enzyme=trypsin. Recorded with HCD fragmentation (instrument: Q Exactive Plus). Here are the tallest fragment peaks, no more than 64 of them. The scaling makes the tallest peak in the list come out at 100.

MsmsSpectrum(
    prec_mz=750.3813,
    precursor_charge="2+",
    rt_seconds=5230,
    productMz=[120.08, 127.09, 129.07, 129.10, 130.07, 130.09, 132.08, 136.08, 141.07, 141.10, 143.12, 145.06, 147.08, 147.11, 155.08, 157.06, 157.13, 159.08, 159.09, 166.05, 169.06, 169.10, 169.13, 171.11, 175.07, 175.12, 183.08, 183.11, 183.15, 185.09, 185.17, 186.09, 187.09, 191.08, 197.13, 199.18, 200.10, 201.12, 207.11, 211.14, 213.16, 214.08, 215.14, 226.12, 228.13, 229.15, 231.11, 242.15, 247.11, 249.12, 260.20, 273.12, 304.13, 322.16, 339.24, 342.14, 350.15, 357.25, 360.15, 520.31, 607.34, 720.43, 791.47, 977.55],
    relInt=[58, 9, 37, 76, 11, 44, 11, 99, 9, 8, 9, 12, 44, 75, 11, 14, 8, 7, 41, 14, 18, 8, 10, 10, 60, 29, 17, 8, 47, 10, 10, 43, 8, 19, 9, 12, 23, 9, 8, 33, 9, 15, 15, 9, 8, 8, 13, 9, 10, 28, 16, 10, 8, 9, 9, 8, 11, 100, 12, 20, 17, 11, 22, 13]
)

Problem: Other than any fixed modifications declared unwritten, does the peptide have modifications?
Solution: No, none.

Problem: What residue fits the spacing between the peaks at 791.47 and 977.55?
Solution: Measured gap 186.08 versus residue mass 186.08: a match to tryptophan (W).

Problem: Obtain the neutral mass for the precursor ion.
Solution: 1498.748 Da, found by subtracting 1.00728 from the m/z and multiplying the difference by 2.

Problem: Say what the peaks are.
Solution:
y1 +K	147.11
y2 +L	260.20
y3 +P	357.25
y4 +Y	520.31
y5 +S	607.34
y6 +L	720.43
y7 +A	791.47
y8 +W	977.55
b2 +SS	175.07
b4 +GQ	360.15
y1-H2O	129.10
y1-NH3	130.09
y3-H2O	339.24
b2-H2O	157.06
b3-H2O	214.08
b4-H2O	342.14
a2	147.08
internal SG	145.06
internal LS-H2O	183.11
internal PL-CO	183.15
internal GQ	186.09
internal LS	201.12
internal PL	211.14
internal SGQ	273.12
internal YW-CO	322.16
internal YW	350.15
immonium Y	136.08
immonium W	159.09

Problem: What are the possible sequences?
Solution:
1. SSGQYWALSYPLK, secure

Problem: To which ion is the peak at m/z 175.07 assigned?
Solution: The ion at m/z 175.07 is b2, corresponding to the first 2 residues (SS), charge 1+.

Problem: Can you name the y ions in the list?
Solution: y1, y2, y3, y4, y5, y6, y7 and y8.

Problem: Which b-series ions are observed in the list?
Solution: b2 and b4.